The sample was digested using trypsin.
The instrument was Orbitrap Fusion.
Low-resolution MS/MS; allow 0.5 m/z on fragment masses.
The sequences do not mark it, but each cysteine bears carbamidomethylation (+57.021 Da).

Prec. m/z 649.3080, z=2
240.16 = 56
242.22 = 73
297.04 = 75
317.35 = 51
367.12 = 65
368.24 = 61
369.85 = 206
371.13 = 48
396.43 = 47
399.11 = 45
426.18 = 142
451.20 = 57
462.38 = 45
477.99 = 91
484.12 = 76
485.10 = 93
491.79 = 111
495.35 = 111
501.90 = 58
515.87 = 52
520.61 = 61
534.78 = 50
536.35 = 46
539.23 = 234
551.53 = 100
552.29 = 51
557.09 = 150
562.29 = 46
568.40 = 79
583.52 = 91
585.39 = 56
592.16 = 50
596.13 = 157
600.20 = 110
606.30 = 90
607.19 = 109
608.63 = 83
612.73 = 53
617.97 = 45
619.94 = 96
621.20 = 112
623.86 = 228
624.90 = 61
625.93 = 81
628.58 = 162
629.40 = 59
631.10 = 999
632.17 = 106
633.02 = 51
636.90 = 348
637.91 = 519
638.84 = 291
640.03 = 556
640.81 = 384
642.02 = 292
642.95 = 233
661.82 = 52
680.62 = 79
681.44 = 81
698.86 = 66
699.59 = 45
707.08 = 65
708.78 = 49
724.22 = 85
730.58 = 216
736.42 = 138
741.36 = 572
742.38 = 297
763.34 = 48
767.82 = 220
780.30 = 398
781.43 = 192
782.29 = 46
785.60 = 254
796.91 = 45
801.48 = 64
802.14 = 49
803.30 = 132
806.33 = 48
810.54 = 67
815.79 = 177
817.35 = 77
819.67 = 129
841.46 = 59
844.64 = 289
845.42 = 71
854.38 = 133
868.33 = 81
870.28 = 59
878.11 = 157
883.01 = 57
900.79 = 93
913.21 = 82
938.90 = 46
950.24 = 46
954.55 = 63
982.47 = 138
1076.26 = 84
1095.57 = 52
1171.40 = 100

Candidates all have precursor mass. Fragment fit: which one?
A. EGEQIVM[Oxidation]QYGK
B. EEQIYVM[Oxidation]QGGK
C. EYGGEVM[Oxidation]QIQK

Answer: A (EGEQIVM[Oxidation]QYGK). How many b and y ions match? 10 for A, 2 for B and 3 for C.

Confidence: 99%
Ion assignments:
m/z 367.12: y3
m/z 426.18: b4-H2O
m/z 491.79: y8++
m/z 495.35: y4
m/z 539.23: b5-H2O
m/z 557.09: b5
m/z 640.03: parent-H2O++
m/z 724.22: y6-NH3
m/z 741.36: y6
m/z 742.38: y6 isotope
m/z 803.30: b7
m/z 854.38: y7
m/z 913.21: b8-H2O
m/z 982.47: y8
m/z 1076.26: b9-H2O